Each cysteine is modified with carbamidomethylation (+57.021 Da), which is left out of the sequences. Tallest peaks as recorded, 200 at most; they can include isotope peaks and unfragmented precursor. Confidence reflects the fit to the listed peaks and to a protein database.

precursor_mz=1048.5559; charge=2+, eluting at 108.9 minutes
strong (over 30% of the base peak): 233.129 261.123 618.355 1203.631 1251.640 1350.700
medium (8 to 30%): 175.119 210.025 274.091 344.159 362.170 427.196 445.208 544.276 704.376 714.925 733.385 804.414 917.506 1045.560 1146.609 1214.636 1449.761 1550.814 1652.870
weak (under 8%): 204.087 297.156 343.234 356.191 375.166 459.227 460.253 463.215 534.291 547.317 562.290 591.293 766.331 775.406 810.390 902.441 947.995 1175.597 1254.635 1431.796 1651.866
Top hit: LAPYTTVFGTQLADATATVR
Confidence: confident, 99%
Modified residues: none
Mass error: +1.1 ppm
Bonds covered: 13 of 19
Measured neutral mass: 2095.097 Da
Specificity: one end was not made by the enzyme
Residues whose order the peaks leave open: L1-Y4, T16-V19
Assigned peaks: 1350.700 (y13), 1203.631 (y12), 618.355 (y6), 261.123 (PY internal), 233.129 (PY-CO internal), 344.159 (PYT-H2O internal), 804.414 (y8), 362.170 (PYT internal), 1449.761 (y14), 917.506 (y9), 175.119 (y1), 1045.560 (y10), 1146.609 (y11), 1550.814 (y15), 733.385 (y7), 1651.866 (y16), 547.317 (y5), 463.215 (PYTT internal), 562.290 (PYTTV internal)

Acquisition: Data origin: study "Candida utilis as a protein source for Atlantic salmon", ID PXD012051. Species sampled: Salmo salar. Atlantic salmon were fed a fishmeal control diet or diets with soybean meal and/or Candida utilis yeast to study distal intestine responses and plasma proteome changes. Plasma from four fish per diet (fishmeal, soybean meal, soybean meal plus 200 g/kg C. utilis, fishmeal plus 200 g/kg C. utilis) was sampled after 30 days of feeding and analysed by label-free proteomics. Recorded for this sample: material: blood plasma. Proteins were subjected to digestion with trypsin. The instrument was Q Exactive.